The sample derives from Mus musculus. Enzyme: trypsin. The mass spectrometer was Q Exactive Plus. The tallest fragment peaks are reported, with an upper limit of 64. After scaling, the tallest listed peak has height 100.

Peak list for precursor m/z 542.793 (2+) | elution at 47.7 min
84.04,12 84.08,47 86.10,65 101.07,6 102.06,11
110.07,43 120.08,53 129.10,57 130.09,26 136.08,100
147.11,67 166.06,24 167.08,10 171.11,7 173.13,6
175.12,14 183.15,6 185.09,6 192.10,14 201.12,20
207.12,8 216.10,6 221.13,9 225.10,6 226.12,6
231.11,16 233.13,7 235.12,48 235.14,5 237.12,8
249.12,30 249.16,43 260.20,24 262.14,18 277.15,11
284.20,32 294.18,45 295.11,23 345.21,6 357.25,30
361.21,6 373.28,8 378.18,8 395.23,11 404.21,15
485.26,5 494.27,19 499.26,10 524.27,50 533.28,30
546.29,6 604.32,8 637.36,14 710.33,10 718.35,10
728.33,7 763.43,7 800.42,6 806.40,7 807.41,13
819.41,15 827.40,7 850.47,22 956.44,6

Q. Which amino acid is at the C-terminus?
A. Lysine, K.

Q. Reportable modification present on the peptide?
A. No reportable modification.

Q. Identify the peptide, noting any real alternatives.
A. PHSSAFTPLK
Posterior probability: 99%

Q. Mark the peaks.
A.
m/z 147.11: y1+
m/z 86.10: imm L/I
m/z 129.10: y1-H2O+
m/z 120.08: imm F
m/z 235.12: b2+
m/z 84.08: imm K-NH3
m/z 294.18: y5-H2O++
m/z 110.07: imm H
m/z 357.25: y3+
m/z 130.09: y1-NH3+
m/z 260.20: y2+
m/z 850.47: y8+
m/z 494.27: y9++
m/z 710.33: b7-H2O+
m/z 207.12: a2+
m/z 763.43: y7+
m/z 728.33: b7+
m/z 485.26: y9-H2O++

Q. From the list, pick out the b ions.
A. b2 and b7.

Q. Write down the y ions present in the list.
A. y1, y2, y3, y7, y8 and y9.

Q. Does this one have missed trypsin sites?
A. No missed sites.